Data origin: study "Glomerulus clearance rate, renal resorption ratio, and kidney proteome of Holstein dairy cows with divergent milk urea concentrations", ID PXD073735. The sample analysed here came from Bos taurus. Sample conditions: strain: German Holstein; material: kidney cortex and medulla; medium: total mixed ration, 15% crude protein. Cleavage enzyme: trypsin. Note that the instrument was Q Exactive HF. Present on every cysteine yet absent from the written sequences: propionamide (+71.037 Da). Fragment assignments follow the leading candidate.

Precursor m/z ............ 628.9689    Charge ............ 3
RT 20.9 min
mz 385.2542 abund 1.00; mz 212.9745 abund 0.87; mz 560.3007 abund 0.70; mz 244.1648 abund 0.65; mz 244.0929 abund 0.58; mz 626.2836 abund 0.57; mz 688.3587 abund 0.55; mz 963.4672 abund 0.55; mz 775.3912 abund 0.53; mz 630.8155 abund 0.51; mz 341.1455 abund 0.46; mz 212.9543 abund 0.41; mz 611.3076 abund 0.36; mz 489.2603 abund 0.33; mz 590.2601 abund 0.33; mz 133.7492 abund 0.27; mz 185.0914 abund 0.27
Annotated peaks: 244.1648: y2 +PK, 489.2603: y5 +ASS, 560.3007: y6 +A, 688.3587: y7 +Q, 775.3912: y8 +S, 963.4672: y10 +ST, 244.0929: b3 +AGD, 341.1455: b4 +P, 626.2836: b7 +PST, 185.0914: internal PS
Peptide call: AGDPPSTPGAASTSQAASSPK
Match confidence: fairly high, 90%
Molecular formula: C77H125N23O32 | Calculated mass: 1883.8861 Da | Cleavages seen: 9 of 20 | Organism: Bos taurus | Residues whose order the peaks leave open: A1-D3, P5-T7, P8-A11, S12-T13, A17-S19, P20-K21